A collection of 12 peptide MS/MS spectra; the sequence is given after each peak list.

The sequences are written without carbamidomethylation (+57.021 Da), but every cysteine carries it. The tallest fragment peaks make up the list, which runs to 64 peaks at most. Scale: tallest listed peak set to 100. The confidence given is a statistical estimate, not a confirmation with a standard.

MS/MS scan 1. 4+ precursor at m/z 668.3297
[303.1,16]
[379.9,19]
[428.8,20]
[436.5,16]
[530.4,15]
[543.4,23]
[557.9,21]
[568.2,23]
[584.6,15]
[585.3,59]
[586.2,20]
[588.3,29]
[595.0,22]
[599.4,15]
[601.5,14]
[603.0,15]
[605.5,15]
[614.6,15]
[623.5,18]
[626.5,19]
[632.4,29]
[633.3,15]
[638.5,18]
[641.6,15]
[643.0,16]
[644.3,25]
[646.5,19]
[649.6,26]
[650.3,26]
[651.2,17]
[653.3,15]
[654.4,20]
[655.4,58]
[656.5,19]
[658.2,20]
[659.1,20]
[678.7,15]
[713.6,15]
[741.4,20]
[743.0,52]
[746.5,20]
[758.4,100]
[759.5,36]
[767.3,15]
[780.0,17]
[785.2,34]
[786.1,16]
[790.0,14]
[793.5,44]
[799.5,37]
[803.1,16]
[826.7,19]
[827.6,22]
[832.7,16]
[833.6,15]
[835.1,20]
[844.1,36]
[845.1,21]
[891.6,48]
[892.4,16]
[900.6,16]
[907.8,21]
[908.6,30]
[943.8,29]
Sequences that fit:
  NANDGISIAQTTEGALNEINNNLQR, 99%
Mass error: -4.0 ppm; Matched intensity: 37%; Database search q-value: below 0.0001
Fragment annotation:
303.1  y2
530.4  y4
568.2  b6-NH3
585.3  b6
586.2  b6 M+1
644.3  y5
658.2  b13²⁺
678.7  y12²⁺
743.0  y13²⁺
758.4  y6
759.5  y6 M+1
767.3  b8-H2O
793.5  y14²⁺
844.1  y15²⁺
891.6  b18-H2O²⁺
900.6  b18²⁺
943.8  y17²⁺

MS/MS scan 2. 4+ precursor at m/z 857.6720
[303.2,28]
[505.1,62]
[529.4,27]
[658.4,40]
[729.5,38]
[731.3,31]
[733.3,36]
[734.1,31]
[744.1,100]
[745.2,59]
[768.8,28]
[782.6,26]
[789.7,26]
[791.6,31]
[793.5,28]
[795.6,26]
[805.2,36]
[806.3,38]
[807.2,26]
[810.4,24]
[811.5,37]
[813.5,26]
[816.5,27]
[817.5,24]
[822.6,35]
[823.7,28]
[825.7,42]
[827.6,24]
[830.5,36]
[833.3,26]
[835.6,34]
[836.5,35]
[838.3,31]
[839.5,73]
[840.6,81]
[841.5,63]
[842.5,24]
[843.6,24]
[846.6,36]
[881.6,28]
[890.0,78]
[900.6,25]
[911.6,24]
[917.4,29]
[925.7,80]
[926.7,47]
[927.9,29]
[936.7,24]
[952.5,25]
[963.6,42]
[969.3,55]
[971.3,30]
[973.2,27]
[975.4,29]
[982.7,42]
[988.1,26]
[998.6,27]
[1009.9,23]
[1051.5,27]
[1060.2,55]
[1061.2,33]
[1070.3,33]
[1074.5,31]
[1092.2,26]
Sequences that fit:
  FDEIPDFVQFAGVLADCTLAETGTTAELLQR, 90%
Mass error: -1.9 ppm; Matched intensity: 22%; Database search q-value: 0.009
Fragment annotation:
303.2  y2
529.4  y4
658.4  y5
729.5  y6
816.5  b15-H2O²⁺
825.7  b15²⁺
830.5  y7
890.0  y16²⁺
925.7  y17²⁺
973.2  y18-H2O²⁺
1060.2  y20²⁺
1070.3  b19²⁺

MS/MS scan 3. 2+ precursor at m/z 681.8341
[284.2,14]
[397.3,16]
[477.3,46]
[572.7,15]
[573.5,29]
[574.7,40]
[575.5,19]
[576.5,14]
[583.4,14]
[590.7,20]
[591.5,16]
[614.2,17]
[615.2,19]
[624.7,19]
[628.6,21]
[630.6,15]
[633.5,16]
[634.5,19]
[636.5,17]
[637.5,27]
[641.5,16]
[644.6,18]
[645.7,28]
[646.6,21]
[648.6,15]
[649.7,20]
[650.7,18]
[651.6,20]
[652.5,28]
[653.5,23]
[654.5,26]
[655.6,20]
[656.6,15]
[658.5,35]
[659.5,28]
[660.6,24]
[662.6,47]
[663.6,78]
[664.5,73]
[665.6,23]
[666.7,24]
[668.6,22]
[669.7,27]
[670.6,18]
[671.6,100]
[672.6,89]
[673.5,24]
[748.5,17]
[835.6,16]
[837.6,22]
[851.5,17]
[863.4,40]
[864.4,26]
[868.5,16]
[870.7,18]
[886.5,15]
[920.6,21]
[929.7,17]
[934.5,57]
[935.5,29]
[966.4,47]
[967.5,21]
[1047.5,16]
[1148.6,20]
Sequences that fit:
  DPALDAQAEASFK, 90%
Mass error: +5.4 ppm; Matched intensity: 9%; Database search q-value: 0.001
Fragment annotation:
284.2  b3
397.3  b4
583.4  b6
652.5  y6
851.5  y8
966.4  y9
967.5  y9 M+1

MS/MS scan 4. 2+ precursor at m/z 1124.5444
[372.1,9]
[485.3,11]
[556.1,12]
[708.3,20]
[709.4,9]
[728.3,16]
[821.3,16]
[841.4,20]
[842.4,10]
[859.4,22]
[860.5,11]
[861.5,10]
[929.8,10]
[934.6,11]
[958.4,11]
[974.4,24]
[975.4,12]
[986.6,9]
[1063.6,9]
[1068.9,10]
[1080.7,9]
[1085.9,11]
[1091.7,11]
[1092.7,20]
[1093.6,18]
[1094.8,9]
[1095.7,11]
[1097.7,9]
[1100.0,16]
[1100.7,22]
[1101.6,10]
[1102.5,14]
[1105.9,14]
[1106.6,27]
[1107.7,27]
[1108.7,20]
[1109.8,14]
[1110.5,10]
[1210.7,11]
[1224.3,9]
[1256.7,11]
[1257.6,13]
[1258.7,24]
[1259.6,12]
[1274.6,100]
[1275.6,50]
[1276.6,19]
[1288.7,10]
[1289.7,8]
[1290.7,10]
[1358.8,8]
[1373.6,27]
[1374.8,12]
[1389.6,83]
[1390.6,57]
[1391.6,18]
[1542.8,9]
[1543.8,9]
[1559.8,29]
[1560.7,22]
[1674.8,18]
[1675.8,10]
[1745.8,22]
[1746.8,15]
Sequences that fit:
  EM(ox)LIADGIDPNELLNSMSAAK, 99%
Mass error: -0.9 ppm; Matched intensity: 54%; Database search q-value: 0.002
Fragment annotation:
372.1  b3-H2O
708.3  y7
709.4  y7 M+1
728.3  b7-H2O
821.3  y8
841.4  b8-H2O
842.4  b8-H2O M+1
859.4  b8
860.5  b8 M+1
934.6  y9
974.4  b9
975.4  b9 M+1
986.6  y19²⁺
1063.6  y10
1257.6  y12-NH3
1274.6  y12
1275.6  y12 M+1
1389.6  y13
1390.6  y13 M+1
1559.8  y15
1560.7  y15 M+1
1674.8  y16
1675.8  y16 M+1
1745.8  y17
1746.8  y17 M+1

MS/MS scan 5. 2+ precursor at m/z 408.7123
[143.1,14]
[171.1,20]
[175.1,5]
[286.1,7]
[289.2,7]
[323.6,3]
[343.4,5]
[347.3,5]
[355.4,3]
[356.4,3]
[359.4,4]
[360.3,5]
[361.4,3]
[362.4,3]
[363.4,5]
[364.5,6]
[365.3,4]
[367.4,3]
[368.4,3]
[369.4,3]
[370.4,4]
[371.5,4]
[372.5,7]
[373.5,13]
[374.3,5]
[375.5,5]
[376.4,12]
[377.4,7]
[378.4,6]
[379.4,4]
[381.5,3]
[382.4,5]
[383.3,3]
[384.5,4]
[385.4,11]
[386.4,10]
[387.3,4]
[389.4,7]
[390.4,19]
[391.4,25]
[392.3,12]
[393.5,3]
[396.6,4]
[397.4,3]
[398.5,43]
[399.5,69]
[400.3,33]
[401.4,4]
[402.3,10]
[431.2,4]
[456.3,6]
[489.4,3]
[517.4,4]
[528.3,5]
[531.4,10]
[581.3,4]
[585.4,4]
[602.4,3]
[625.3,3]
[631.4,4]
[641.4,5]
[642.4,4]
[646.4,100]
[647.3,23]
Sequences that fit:
  AVDELNR, 99%
Mass error: -4.5 ppm; Matched intensity: 45%; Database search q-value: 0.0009
Fragment annotation:
143.1  a2
171.1  b2
175.1  y1
286.1  b3
289.2  y2
373.5  y6²⁺
399.5  precursor-H2O²⁺
402.3  y3
528.3  b5
531.4  y4
625.3  b6-NH3
646.4  y5
647.3  y5 M+1

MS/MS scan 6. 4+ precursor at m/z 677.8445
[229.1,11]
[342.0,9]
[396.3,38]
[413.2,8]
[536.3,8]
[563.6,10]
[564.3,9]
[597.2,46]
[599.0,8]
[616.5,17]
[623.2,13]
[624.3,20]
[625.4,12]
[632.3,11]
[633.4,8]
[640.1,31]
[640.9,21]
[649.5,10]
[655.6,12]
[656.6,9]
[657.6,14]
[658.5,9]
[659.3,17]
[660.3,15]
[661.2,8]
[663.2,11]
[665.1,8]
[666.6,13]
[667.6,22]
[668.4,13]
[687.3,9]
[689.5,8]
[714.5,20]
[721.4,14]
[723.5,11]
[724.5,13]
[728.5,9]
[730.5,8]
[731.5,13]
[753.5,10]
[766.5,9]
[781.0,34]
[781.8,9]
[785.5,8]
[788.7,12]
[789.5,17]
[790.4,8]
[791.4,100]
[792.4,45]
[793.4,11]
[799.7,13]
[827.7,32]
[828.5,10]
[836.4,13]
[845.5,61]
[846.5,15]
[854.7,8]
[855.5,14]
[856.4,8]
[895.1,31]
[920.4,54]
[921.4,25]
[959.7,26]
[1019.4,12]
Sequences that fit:
  DLLAIHPDGEAVTIDEVEPASELFK, 99%
Mass error: -3.8 ppm; Matched intensity: 51%; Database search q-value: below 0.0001
Fragment annotation:
229.1  b2
342.0  b3
396.3  y7²⁺
413.2  b4
536.3  y4
616.5  b12²⁺
623.2  y5
632.3  y11²⁺
663.2  b6
714.5  b14-H2O²⁺
723.5  b14²⁺
781.0  b15²⁺
791.4  y7
792.4  y7 M+1
827.7  y23³⁺
845.5  b16²⁺
895.1  b17²⁺
920.4  y8
921.4  y8 M+1
959.7  b18²⁺
1019.4  y9

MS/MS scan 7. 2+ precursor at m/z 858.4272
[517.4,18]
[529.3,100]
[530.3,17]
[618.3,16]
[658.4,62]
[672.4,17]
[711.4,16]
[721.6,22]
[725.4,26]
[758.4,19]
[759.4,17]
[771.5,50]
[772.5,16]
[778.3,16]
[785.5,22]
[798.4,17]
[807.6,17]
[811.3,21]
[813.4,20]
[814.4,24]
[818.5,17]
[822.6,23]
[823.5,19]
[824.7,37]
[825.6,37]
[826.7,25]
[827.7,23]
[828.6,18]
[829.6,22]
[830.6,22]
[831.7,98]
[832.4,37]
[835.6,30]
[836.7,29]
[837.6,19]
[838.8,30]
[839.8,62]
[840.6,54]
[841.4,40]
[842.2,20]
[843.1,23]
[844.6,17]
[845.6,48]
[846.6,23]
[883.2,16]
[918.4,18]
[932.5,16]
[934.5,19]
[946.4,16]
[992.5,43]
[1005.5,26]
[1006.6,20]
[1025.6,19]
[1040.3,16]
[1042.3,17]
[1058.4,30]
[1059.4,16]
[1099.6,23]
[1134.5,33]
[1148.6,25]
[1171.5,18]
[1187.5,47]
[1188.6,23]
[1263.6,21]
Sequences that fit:
  FYSAIESFLEPAVSR, 90%
Mass error: -9.8 ppm; Matched intensity: 28%; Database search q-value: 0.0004
Fragment annotation:
529.3  y5
530.3  y5 M+1
658.4  y6
711.4  b6
771.5  y7
772.5  y7 M+1
798.4  b7
918.4  y8
1005.5  y9
1006.6  y9 M+1
1058.4  b9
1059.4  b9 M+1
1134.5  y10
1187.5  b10
1188.6  b10 M+1

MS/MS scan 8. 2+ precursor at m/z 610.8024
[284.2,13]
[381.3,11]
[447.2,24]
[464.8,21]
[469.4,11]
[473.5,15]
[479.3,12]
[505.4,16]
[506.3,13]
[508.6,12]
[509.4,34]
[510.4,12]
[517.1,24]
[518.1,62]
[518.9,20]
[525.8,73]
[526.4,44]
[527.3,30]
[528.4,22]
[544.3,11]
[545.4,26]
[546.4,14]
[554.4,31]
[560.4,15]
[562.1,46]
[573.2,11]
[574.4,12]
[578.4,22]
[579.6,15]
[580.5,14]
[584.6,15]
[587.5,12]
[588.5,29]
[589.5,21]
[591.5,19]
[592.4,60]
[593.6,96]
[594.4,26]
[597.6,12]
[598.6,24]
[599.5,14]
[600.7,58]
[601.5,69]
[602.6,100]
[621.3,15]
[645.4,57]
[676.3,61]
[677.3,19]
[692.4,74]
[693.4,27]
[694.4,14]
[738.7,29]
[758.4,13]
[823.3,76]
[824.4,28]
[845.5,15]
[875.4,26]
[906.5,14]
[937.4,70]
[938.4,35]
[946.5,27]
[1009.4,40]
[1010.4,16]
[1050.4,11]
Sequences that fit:
  GIINFNDSANR, 99%
Mass error: -3.5 ppm; Matched intensity: 30%; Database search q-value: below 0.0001
Fragment annotation:
284.2  b3
381.3  b4-NH3
447.2  y4
469.4  y8²⁺
525.8  y9²⁺
545.4  b5
562.1  y5
601.5  precursor-H2O²⁺
676.3  y6
677.3  y6 M+1
823.3  y7
824.4  y7 M+1
937.4  y8
938.4  y8 M+1
1050.4  y9

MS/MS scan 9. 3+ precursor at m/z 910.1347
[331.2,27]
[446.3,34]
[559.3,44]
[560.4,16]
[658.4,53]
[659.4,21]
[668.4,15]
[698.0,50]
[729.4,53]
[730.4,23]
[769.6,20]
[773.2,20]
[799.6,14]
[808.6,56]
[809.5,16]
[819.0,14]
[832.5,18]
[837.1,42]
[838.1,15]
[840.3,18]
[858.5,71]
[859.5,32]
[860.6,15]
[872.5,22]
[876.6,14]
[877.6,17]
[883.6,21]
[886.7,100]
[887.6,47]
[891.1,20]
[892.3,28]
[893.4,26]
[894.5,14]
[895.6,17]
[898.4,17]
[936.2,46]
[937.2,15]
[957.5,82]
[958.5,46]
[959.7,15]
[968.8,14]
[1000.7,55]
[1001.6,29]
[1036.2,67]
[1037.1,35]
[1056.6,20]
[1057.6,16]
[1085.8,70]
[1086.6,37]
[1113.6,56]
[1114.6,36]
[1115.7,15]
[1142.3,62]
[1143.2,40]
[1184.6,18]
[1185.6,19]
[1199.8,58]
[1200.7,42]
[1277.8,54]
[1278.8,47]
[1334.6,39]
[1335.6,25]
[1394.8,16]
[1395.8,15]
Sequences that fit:
  FSPGYMAMAHQLPIAGVVEAVIDGVR, 90%
Mass error: -2.0 ppm; Matched intensity: 69%; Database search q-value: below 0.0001
Fragment annotation:
331.2  y3
446.3  y4
559.3  y5
560.4  y5 M+1
658.4  y6
659.4  y6 M+1
698.0  y14²⁺
729.4  y7
730.4  y7 M+1
773.2  b14²⁺
799.6  b15-H2O²⁺
808.6  b15²⁺
837.1  b16²⁺
858.5  y8
859.5  y8 M+1
877.6  b17-H2O²⁺
886.7  b17²⁺
936.2  b18²⁺
957.5  y9
958.5  y9 M+1
1000.7  b19²⁺
1036.2  b20²⁺
1056.6  y10
1057.6  y10 M+1
1085.8  b21²⁺
1113.6  y11
1114.6  y11 M+1
1142.3  b22²⁺
1184.6  y12
1199.8  b23²⁺
1277.8  b25²⁺
1334.6  b12
1335.6  b12 M+1
1394.8  y14
1395.8  y14 M+1

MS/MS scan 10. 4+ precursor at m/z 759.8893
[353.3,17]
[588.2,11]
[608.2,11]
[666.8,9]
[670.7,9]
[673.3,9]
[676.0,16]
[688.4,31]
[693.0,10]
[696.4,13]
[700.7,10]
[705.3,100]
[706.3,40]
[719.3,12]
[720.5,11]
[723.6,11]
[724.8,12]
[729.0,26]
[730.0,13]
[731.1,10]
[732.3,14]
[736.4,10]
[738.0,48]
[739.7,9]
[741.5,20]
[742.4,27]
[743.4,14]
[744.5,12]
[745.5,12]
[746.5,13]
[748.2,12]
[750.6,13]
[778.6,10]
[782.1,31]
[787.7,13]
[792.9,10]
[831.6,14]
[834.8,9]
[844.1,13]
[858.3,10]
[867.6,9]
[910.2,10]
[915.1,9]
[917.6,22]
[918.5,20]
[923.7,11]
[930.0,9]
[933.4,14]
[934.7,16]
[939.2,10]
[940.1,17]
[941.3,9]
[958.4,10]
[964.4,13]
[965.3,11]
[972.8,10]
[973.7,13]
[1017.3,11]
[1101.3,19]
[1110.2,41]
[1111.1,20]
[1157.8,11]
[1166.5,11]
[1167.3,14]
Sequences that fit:
  KFNQLATEVENTVVLCVSADLPFAQSR, 90%
Mass error: -3.5 ppm; Matched intensity: 39%; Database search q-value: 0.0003
Fragment annotation:
608.2  y5
688.4  b12²⁺ or y6-NH3
705.3  y6
706.3  y6 M+1
732.3  y13²⁺
738.0  b13²⁺
782.1  y14²⁺
787.7  b14²⁺
831.6  y15²⁺
844.1  b15²⁺
933.4  y8
939.2  y17²⁺
973.7  b17²⁺
1017.3  b18²⁺
1110.2  b20²⁺

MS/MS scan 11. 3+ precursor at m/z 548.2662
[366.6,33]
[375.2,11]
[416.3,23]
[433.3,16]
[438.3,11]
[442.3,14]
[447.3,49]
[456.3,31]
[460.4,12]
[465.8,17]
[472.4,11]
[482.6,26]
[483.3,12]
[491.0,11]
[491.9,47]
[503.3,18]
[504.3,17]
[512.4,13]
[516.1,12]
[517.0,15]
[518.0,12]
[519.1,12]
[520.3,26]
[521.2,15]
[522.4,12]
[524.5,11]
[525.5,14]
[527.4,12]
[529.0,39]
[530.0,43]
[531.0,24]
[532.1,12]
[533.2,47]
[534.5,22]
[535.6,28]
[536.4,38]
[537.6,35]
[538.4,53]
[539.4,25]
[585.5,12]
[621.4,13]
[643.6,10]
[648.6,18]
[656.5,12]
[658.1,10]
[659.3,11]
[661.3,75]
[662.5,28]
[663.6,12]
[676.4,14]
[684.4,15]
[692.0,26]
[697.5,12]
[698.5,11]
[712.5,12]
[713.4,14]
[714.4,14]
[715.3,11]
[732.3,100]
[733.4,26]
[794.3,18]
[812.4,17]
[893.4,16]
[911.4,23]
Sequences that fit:
  IFTTFDSVAQDAAEK, 90%
Mass error: -7.2 ppm; Matched intensity: 36%; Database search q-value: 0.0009
Fragment annotation:
366.6  y7²⁺
416.3  y8²⁺
447.3  b8-H2O²⁺
456.3  b8²⁺
491.9  b9²⁺
533.2  y5
661.3  y6
684.4  b13²⁺
692.0  y13²⁺
732.3  y7
733.4  y7 M+1
812.4  b7
911.4  b8

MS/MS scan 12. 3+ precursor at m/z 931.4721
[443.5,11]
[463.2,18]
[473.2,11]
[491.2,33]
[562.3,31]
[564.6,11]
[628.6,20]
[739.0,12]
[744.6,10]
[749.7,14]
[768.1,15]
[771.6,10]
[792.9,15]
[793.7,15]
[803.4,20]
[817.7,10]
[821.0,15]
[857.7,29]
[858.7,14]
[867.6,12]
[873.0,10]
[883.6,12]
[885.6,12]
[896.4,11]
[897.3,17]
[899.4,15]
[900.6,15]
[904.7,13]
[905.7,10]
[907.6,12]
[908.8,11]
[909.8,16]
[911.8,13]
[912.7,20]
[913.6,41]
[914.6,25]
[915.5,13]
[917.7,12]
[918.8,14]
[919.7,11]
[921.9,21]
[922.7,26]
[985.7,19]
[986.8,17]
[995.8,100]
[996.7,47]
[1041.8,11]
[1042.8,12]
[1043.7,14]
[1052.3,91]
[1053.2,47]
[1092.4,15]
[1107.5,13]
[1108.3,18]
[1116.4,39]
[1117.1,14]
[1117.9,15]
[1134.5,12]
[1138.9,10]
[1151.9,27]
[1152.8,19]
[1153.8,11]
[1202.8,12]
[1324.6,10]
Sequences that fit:
  TYLLAFGETELTADQHAQLSDLLSR, 90%
Mass error: -3.0 ppm; Matched intensity: 29%; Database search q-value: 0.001
Fragment annotation:
473.2  b4-H2O
491.2  b4
562.3  b5
744.6  y20³⁺
803.4  y7
995.8  b18²⁺
1052.3  b19²⁺
1116.4  y20²⁺
1151.9  y21²⁺

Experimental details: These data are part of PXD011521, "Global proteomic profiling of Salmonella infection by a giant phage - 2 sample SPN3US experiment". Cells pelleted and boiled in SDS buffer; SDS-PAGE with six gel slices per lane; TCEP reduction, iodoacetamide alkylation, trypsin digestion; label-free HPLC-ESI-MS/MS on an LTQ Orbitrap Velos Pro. Cleaved with trypsin. Instrument | LTQ Orbitrap Velos. Fragments were measured at unit resolution, so match them within 0.5 m/z.